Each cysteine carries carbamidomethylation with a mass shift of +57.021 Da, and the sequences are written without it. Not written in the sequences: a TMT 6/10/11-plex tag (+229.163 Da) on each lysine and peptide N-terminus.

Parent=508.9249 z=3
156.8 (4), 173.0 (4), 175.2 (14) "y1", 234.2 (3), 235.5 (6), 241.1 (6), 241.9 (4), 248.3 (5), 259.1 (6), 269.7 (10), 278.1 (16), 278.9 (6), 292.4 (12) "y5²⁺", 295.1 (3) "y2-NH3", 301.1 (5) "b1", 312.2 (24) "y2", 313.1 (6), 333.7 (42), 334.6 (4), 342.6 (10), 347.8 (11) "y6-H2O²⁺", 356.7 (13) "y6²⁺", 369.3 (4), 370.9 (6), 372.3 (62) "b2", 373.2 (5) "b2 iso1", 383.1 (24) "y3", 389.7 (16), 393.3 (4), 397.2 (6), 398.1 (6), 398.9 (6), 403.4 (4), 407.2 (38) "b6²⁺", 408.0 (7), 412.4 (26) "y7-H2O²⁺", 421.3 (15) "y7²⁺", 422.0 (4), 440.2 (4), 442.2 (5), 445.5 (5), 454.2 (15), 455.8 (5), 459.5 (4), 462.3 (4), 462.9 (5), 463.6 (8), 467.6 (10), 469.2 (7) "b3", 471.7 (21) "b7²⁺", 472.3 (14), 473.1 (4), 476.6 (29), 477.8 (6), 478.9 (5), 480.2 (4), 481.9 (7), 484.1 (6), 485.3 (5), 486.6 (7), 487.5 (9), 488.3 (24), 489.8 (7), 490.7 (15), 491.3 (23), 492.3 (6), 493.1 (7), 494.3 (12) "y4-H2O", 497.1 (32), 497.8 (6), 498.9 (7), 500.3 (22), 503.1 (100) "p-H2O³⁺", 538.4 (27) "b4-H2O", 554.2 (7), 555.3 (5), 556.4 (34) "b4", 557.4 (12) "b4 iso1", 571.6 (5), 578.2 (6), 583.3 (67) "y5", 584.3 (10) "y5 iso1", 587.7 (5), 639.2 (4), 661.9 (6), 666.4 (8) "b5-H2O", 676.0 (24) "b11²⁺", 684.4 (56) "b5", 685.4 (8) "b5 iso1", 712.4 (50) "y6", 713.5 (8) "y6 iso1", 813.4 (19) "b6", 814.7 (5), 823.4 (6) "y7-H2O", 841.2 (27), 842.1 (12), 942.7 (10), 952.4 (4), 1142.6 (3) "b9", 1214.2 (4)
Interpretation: AAPSQEEAEAHR
Match confidence: 99%
Modifications: only the fixed ones; Monoisotopic mass: 1523.7531 Da; Mass error: -0.2 ppm; Matched intensity: 55%; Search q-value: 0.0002; Protein match: Proteasome-associated protein ECM29 (PAPYR_4887, A0ABQ8UJV9); Organism: Paratrimastix pyriformis; Observed mass: 1523.753 Da; Order not fixed by the main ion series: A8-E9

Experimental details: The sample analysed here came from Paratrimastix pyriformis. The sample: material: cells; tmt channels: differential centrifugation subcellular fractions (LOPIT). enzyme=trypsin. The fragmentation method was CID, and the measurements were made on Orbitrap Fusion. Low-resolution MS/MS; allow 0.5 m/z on fragment masses.